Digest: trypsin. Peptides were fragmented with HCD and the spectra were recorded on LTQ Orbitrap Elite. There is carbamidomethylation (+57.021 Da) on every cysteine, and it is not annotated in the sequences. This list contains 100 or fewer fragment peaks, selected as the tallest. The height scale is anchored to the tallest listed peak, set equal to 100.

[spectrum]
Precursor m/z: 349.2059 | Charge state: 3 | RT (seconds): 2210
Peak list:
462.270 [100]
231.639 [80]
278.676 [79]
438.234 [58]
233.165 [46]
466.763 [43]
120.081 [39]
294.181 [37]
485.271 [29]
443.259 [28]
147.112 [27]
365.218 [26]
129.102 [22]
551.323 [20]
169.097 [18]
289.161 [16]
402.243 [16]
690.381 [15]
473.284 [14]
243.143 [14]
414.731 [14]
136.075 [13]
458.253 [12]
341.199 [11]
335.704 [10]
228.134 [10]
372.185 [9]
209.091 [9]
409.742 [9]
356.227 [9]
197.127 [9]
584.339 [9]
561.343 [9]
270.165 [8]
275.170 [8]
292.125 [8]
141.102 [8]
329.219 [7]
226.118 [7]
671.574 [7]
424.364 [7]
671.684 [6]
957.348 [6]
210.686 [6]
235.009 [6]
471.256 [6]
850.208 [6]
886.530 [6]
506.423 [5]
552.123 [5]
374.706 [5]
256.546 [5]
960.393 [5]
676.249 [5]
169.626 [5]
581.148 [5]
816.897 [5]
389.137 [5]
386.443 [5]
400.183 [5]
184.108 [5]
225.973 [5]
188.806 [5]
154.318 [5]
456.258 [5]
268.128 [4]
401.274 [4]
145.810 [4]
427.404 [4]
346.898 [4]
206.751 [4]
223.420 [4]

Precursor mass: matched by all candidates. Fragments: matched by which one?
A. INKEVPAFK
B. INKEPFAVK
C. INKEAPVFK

A; INKEVPAFK. Tally of matched b and y ions: 14 for A, 9 for B and 11 for C.

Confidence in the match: 0.99
Labelled peaks: 120.08 = Imm-F | 129.10 = y1-H2O | 141.10 = int. PA-CO | 147.11 = y1 | 169.10 = int. PA | 197.13 = int. VP | 228.13 = b2 | 231.64 = y4^2 | 243.14 = int. NK | 294.18 = y2 | 341.20 = b6^2 | 356.23 = b3 | 365.22 = y3 | 372.19 = int. NKE | 409.74 = y7^2 | 458.25 = y8-NH3^2 | 462.27 = y4 | 466.76 = y8^2 | 471.26 = int. NKEV | 485.27 = b4 | 561.34 = y5 | 584.34 = b5 | 690.38 = y6